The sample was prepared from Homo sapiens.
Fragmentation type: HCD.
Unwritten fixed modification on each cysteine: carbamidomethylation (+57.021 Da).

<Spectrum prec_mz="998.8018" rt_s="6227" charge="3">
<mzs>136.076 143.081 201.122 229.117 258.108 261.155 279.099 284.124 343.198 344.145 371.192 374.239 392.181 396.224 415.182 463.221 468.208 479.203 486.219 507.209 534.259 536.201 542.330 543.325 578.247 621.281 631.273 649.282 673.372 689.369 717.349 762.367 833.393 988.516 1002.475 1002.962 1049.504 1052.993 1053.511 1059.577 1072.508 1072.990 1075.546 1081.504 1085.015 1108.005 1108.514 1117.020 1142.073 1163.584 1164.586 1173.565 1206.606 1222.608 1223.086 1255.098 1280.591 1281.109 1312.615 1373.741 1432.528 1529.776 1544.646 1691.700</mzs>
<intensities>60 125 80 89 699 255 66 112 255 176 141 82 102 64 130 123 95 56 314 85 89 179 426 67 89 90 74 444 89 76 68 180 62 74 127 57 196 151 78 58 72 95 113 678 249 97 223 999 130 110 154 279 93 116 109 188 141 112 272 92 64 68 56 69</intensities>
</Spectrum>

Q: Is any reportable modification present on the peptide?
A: Yes, as follows: oxidation on M23.

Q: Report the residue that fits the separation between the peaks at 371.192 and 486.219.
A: The interval measures 115.027 and matches aspartate (D), residue mass 115.027.

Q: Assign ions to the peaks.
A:
- y2+, 261.155
- y3+, 374.239
- y5+, 542.330
- y6+, 689.369
- y10+, 1075.546
- y11+, 1222.608
- y14+, 1529.776
- y18++, 1002.475
- y19++, 1052.993
- y20++, 1081.504
- y21++, 1117.020
- y22++, 1173.565
- y23++, 1255.098
- y24++, 1312.615
- b2+, 143.081
- b3+, 258.108
- b4+, 371.192
- b5+, 486.219
- b6+, 649.282
- b7+, 762.367
- y20-CH4SO++, 1049.504
- y20-NH3++, 1072.990
- y21-NH3++, 1108.514
- b5-H2O+, 468.208
- b6-H2O+, 631.273
- a4+, 343.198
- internal SI, 201.122
- internal DI, 229.117
- internal DY, 279.099
- internal DID, 344.145
- internal IDY, 392.181
- internal PAIN, 396.224
- internal ADID, 415.182
- internal DYIA, 463.221
- internal DIDY, 507.209
- imm(Y), 136.076

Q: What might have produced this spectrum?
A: AADIDYIAGTNNMDGHIFASIDM[Oxidation]PAINK (90%); or AADIDYIAGTNNM[Oxidation]DGHIFASIDMPAINK (5%)
Too few site-determining ions to place the modification firmly.

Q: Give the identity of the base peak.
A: For m/z 1117.020, the assignment is y21++: the last 21 residues (AGTNNMDGHIFASIDMPAINK), charge 2+.

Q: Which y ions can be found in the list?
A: y2, y3, y5, y6, y10, y11, y14, y18, y19, y20, y21, y22, y23 and y24.

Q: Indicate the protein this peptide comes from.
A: Bile salt-activated lipase (CEL, P19835), residues 327 to 354.